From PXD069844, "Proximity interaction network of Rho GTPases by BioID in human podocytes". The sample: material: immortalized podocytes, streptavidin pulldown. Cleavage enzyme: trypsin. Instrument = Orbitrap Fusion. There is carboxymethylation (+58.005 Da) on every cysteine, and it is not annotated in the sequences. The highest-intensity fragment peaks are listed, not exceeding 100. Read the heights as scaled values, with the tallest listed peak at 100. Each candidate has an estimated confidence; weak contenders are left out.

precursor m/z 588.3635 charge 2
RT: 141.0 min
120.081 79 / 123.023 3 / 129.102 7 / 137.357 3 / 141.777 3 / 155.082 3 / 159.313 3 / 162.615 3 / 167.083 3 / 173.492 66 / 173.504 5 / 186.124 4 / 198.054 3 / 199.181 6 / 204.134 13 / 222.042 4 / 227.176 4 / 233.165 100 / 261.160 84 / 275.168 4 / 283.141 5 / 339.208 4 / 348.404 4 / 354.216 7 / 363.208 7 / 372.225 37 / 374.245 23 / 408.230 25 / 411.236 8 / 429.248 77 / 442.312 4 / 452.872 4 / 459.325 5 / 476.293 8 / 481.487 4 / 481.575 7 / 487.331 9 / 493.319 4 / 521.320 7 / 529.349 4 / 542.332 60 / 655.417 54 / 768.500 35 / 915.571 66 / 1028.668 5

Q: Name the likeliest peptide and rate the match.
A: FLFLLLGPAGK, 0.99

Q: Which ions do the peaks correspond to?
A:
120.081	immonium F
129.102	y1-H2O
155.082	GP internal
186.124	y2-H2O
199.181	LL-CO internal
204.134	y2
227.176	LL internal
233.165	a2
261.160	b2
283.141	GPAG internal
354.216	y4-H2O
372.225	y4
374.245	LFL internal
408.230	b3
429.248	y5
487.331	LFLL internal
493.319	a4
521.320	b4
542.332	y6
655.417	y7
768.500	y8
915.571	y9

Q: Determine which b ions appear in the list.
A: b2, b3 and b4.

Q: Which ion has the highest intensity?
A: m/z 233.165 is assigned as a2, that is, the first 2 residues (FL), charge 1+, minus CO.

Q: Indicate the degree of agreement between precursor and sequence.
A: The theoretical m/z is 588.3630, which gives an error of +0.9 ppm.

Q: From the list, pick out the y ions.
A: y2, y4, y5, y6, y7, y8 and y9.